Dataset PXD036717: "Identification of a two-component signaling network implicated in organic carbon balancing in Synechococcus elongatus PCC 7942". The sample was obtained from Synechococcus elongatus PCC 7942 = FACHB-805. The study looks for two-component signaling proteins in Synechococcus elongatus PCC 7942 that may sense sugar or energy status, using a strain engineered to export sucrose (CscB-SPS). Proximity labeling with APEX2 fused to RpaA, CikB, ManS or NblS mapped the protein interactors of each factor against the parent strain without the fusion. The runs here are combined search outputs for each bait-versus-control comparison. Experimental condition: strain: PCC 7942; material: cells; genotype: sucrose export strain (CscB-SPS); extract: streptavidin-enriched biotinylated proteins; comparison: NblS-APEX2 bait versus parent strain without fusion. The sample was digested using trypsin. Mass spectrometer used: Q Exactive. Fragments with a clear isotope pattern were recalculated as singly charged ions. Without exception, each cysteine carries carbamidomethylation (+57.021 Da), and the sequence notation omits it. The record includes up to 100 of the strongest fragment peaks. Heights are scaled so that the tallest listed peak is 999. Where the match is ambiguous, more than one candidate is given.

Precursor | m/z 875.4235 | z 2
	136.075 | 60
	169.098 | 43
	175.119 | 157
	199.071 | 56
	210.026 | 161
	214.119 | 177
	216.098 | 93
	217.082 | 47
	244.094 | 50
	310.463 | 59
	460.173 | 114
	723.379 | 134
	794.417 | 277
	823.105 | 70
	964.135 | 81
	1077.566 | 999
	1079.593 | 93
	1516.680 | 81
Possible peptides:
- VNTDENPSVASQYGIR	very likely, 90%
Modified residues: none
Elemental formula: C73H116N22O28
Calculated monoisotopic mass: 1748.8329 Da
Intensity explained: 75%
Bond coverage: 5 of 15
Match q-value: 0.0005
Protein match: Thioredoxin 1 (trxA, P12243)
Protein positions: 58-73
Observed mass: 1748.832 Da
Fragment annotation: 175.119 = y1 +R; 723.379 = y6; 794.417 = y7 +A; 1077.566 = y10 +PSV; 214.119 = b2 +VN; 199.071 = int TD-H2O; 216.098 = int NT; 217.082 = int TD; 244.094 = int EN; 136.075 = Y immonium